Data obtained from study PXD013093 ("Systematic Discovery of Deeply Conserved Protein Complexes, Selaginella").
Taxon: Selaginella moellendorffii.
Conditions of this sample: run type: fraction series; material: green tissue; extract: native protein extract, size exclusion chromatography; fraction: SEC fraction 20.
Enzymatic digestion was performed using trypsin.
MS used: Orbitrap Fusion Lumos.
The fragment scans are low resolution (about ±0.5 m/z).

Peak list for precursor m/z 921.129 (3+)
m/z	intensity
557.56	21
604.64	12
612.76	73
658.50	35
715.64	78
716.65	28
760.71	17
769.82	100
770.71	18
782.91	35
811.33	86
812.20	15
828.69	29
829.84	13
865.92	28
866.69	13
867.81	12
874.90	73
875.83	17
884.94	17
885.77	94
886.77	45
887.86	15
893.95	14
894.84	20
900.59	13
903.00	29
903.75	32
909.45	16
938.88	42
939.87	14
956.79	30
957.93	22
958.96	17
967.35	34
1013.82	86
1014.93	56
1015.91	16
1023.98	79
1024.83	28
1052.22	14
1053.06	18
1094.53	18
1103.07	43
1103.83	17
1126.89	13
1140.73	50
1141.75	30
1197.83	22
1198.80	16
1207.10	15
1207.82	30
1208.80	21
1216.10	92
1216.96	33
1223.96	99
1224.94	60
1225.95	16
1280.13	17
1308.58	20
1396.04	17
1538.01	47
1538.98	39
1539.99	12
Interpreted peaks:
mz,ion
557.56,y5
658.50,y6
715.64,y7
828.69,y8
885.77,y9
956.79,y10
1013.82,y11
1126.89,y12
1223.96,y13
612.76,y13^2+
1396.04,y15
782.91,y17^2+
811.33,y18^2+
884.94,y19^2+
769.82,b15^2+
903.75,b18^2+
1023.98,b21^2+
1308.58,b27^2+
894.84,b18-H2O^2+
1216.10,b25^2+ or y24^2+
716.65,y7 13C
829.84,y8 13C
886.77,y9 13C
957.93,y10 13C
1014.93,y11 13C
1224.94,y13 13C
Interpretation: TTGAPQN(deam)HWFGPAGDPLGAGIGTPEAIK
ID confidence: speculative
Next best: TTGAPQ(deam)NHWFGPAGDPLGAGIGTPEAIK, speculative
The peaks do not settle the modification site.
Neutral mass: 2760.365 Da